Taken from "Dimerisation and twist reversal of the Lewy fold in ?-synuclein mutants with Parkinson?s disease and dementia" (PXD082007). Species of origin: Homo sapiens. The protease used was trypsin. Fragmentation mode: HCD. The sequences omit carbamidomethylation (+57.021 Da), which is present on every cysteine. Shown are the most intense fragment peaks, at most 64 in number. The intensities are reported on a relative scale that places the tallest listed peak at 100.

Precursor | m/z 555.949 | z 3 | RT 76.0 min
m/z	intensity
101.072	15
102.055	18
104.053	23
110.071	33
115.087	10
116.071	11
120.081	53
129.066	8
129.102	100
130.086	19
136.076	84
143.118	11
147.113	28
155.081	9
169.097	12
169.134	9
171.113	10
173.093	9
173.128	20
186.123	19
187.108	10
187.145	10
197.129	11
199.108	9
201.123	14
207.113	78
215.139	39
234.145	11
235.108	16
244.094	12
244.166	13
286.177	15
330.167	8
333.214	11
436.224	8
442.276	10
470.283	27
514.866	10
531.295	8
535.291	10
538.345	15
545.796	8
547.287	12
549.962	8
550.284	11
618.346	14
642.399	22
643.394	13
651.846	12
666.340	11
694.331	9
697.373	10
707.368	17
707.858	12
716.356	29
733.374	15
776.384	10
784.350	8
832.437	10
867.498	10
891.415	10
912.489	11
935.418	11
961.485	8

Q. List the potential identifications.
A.
  AYENVKEVDGLDVSK (prob. 99%)

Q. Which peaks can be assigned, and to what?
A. y1 = 147.113 | y2 = 234.145 | y3 = 333.214 | y6 = 618.346 | y7 = 733.374 | y8 = 832.437 | y9 = 961.485 | y12 2+ = 651.846 | b2 = 235.108 | y1-H2O = 129.102 | y1-NH3 = 130.086 | y13-H2O 2+ = 707.368 | a2 = 207.113 | immonium E = 102.055 | immonium Y = 136.076